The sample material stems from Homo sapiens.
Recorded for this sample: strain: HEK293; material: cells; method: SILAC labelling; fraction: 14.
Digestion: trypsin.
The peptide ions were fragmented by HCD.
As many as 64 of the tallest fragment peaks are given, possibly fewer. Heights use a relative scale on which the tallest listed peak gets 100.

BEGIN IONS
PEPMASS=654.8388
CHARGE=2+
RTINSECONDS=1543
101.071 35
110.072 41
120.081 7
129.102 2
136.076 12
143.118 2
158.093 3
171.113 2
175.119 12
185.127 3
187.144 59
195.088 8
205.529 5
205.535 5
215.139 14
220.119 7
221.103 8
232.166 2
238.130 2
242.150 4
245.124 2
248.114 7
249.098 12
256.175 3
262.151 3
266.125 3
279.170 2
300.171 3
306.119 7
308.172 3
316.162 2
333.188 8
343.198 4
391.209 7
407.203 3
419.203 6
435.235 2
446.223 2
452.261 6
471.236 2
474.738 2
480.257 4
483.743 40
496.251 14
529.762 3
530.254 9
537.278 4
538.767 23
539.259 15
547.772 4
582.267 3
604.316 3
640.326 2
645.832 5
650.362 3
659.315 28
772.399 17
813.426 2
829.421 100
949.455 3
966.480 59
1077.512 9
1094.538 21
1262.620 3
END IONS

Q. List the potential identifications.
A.
#1 TLQHGLYYASR | 0.99

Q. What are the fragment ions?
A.
- y7, 829.421
- a2, 187.144
- y8, 966.480
- H immonium, 110.072
- y8^2, 483.743
- Q immonium, 101.071
- y5, 659.315
- y9-H2O^2, 538.767
- y9, 1094.538
- y6, 772.399
- y9-NH3^2, 539.259
- b2, 215.139
- y4, 496.251
- y1, 175.119
- Y immonium, 136.076
- y9-NH3, 1077.512
- y3, 333.188
- HG internal, 195.088
- a4, 452.261
- p-H2O^2, 645.832
- b5, 537.278
- y9^2, 547.772
- LQ internal, 242.150
- b4, 480.257
- b3, 343.198
- y8-NH3, 949.455
- QH internal, 266.125
- y10^2, 604.316
- HGL internal, 308.172
- y2, 262.151
- b6, 650.362
- y1-NH3, 158.093
- y3-NH3, 316.162
- y2-NH3, 245.124
- y8-H2O^2, 474.738
- GL-CO internal, 143.118
- b7, 813.426
- QH-CO internal, 238.130
- HGLY internal, 471.236
- GL internal, 171.113

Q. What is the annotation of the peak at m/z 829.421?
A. The ion y7 accounts for m/z 829.421: the last 7 residues (GLYYASR), charge 1+.

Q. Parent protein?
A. Msx2-interacting protein (SPEN, Q96T58), residues 177 to 187.

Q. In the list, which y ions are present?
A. y1, y2, y3, y4, y5, y6, y7, y8, y9 and y10.